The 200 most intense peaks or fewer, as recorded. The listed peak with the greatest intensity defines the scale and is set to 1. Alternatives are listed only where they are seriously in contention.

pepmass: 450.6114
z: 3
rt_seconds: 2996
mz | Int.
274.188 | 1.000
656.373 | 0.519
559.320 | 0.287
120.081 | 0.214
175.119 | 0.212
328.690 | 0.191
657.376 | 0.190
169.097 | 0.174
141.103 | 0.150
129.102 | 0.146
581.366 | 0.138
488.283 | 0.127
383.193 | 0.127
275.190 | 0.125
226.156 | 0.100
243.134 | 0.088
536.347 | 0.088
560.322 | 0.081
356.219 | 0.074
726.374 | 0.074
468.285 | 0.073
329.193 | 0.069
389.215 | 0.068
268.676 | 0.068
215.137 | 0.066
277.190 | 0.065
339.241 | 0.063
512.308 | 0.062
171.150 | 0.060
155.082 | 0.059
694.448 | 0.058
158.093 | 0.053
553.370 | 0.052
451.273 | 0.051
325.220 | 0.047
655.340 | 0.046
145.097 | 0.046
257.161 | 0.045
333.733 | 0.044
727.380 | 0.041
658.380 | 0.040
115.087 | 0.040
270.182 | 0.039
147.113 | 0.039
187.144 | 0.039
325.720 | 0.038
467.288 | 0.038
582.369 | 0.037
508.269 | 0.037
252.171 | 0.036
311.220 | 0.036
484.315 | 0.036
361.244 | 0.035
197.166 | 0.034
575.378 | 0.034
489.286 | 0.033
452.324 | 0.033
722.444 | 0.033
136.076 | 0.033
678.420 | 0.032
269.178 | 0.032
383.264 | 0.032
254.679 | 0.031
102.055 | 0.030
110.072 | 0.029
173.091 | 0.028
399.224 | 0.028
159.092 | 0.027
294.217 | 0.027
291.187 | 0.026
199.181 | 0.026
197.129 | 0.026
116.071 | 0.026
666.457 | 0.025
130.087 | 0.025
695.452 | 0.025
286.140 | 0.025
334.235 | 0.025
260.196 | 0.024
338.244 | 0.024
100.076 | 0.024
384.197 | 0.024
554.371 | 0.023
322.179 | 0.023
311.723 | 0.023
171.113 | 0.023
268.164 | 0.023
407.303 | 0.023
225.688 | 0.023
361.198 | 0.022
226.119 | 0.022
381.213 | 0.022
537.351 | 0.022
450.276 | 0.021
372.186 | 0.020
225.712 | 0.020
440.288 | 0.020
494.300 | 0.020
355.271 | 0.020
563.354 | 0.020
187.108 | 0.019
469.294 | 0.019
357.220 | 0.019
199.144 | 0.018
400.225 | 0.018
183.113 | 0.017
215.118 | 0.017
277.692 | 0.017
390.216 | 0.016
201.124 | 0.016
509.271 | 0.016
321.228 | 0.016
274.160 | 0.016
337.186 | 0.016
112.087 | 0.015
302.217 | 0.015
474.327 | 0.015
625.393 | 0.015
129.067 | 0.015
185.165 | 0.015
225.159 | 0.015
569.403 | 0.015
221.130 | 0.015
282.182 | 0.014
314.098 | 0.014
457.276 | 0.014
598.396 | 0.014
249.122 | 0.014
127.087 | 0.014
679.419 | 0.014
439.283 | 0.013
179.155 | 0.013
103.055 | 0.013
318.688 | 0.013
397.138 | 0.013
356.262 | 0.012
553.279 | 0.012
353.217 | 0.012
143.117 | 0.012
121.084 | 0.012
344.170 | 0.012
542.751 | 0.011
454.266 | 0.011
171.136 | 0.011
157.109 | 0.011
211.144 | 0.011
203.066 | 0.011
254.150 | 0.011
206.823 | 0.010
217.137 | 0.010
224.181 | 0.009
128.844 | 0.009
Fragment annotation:
y1 +R 175.119
y2 +V 274.188
y3 +D 389.215
y4 +V 488.283
y5 +A 559.320
y6 +P 656.373
y6++ 328.690
b2 +PK 226.156
b3 +L 339.241
b4 +E 468.285
b5 +L 581.366
b5++ 291.187
b6 +L 694.448
y1-H2O 157.109
y1-NH3 158.093
y2-NH3 257.161
y3-NH3 372.186
b3-H2O 321.228
b5-H2O 563.354
b5-H2O++ 282.182
a4 440.288
a5 553.370
a6 666.457
PA-CO internal 141.103
AV-CO internal 143.117
PA internal 169.097
AV internal 171.113
LP internal 211.144
LE internal 243.134
PAV internal 268.164
AVD internal 286.140
LEL internal 356.219
PAVD internal 383.193
KLEL internal 484.315
imm E 102.055
imm R-NH3 112.087
y2 isotope 275.190
y6++ isotope 329.193
LEL internal isotope 357.220
PAVD internal isotope 384.197
y3 isotope 390.216
y4 isotope 489.286
a5 isotope 554.371
y5 isotope 560.322
b5 isotope 582.369
y6 isotope 657.376
y6 2nd isotope 658.380
b6 isotope 695.452
Top hit: PKLELLPAVDVR (very strong)
Modified residues: none; Calculated mass: 1348.8078 Da; Mass error: +3.4 ppm; Explained intensity: 60%; Protein: Phosphoribosyl isomerase A (priA, A0ABY6I3N4); Residues: 2-13; Species: Streptomyces peucetius; Precursor neutral mass: 1348.812 Da

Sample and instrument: Sample from Streptomyces peucetius subsp. caesius. Digestion: trypsin. Spectra were acquired by HCD fragmentation; the instrument was Q Exactive HF.